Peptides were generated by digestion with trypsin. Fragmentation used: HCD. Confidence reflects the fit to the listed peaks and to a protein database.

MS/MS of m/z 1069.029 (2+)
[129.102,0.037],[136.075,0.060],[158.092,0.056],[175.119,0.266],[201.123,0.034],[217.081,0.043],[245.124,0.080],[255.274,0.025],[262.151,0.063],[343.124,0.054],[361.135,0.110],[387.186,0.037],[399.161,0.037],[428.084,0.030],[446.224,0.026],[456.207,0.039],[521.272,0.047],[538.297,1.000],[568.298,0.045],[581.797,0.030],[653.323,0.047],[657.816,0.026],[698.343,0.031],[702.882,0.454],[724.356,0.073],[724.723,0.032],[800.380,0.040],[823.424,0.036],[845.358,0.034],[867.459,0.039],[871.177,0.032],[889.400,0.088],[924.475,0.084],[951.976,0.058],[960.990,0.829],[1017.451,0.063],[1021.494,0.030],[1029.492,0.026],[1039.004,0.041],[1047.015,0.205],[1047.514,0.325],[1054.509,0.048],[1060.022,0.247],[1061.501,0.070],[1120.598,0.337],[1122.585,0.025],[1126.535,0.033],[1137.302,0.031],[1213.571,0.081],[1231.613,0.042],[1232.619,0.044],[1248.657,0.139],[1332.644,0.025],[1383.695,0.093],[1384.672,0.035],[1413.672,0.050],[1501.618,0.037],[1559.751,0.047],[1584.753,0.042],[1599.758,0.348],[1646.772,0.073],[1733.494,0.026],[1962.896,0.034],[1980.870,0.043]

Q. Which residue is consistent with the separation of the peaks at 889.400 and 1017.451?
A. The peaks are 128.051 apart, matching glutamine (Q) with residue mass 128.059.

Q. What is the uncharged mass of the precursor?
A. Mass (neutral) 2136.043 Da, computed as (m/z − 1.00728) × 2.

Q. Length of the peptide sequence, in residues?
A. 20 residues.

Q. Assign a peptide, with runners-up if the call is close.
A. TDGSISGDRQPVTVADYISR
Conf.: 0.99
Could also be: nothing close

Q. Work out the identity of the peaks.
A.
136.075: Imm-Y
158.092: y1-NH3
175.119: y1
201.123: SI internal
217.081: b2
245.124: y2-NH3
262.151: y2
343.124: b4-H2O
361.135: b4
387.186: TVAD internal
456.207: b5-H2O
521.272: y4-NH3
538.297: y4
653.323: y5
657.816: b13++
698.343: b14-H2O++
702.882: y12++
724.356: y6
800.380: b16++
823.424: y7
889.400: b9
924.475: y8
951.976: y18-H2O++
960.990: y18++
1017.451: b10
1060.022: p-H2O++
1120.598: y10
1213.571: b12
1248.657: y11
1599.758: b16

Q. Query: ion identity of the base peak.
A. Identity of m/z 538.297: y4 - the last 4 residues (YISR), charge 1+.